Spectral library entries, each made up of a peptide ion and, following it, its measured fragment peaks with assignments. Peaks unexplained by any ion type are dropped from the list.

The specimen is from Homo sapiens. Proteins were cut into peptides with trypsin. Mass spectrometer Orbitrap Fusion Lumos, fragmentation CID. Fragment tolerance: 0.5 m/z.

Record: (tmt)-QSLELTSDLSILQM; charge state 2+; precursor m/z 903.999
260.11 = 64 = y(2)-H2O
278.10 = 119 = y(2)
391.20 = 363 = y(3)
504.32 = 68 = y(4)
558.36 = 82 = b(3)
591.34 = 128 = y(5)
687.32 = 161 = b(4)
688.43 = 69 = b(4) iso1
800.44 = 206 = b(5)
819.48 = 84 = y(7)
873.53 = 82 = a(6)
883.40 = 196 = b(6)-H2O
894.99 = 231 = prec-H2O++
988.53 = 93 = b(7)
1007.64 = 112 = y(9)
1103.57 = 163 = b(8)
1120.51 = 87 = y(10)
1216.66 = 408 = b(9)
1217.61 = 74 = b(9) iso1
1285.69 = 143 = b(10)-H2O
1303.70 = 258 = b(10)
1398.70 = 252 = b(11)-H2O
1416.78 = 999 = b(11)
1417.73 = 133 = b(11) iso1
1529.81 = 744 = b(12)
1530.74 = 129 = b(12) iso1
Match confidence: 98%